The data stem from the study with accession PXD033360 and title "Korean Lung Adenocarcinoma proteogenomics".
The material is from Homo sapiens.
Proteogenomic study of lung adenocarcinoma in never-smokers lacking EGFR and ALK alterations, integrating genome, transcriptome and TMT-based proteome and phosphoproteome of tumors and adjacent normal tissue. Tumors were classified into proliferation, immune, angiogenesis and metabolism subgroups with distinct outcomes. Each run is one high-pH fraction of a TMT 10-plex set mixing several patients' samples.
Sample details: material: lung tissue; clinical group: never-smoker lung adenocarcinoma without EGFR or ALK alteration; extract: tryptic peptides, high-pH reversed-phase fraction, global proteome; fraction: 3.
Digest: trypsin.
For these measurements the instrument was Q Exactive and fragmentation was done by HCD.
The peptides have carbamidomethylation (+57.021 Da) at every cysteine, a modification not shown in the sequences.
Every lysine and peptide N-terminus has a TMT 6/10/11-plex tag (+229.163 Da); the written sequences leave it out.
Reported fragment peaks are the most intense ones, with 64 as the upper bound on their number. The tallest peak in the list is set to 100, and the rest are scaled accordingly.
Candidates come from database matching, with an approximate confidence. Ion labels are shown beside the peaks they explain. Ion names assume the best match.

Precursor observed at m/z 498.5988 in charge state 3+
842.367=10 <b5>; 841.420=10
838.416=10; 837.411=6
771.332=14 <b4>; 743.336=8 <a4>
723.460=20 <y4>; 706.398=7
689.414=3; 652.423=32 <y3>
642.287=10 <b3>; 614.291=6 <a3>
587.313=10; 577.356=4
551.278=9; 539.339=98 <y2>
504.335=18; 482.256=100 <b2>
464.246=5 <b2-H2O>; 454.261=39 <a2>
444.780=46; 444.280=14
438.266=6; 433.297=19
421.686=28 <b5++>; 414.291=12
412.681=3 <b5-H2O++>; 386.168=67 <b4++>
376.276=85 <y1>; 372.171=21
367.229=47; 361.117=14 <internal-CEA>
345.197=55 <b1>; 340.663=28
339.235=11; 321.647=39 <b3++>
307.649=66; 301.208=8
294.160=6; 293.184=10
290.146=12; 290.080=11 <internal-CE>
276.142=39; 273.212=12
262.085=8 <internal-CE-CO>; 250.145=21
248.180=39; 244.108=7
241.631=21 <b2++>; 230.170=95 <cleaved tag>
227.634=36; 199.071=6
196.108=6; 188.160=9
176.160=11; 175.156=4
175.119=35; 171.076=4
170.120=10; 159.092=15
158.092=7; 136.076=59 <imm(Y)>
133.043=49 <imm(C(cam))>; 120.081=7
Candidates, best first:
- DHCEALYK (prob. 99%)
Formula: C60[13C]8H106N14[15N]2O19S; Monoisotopic mass: 1492.7750 Da; Precursor neutral mass: 1492.775 Da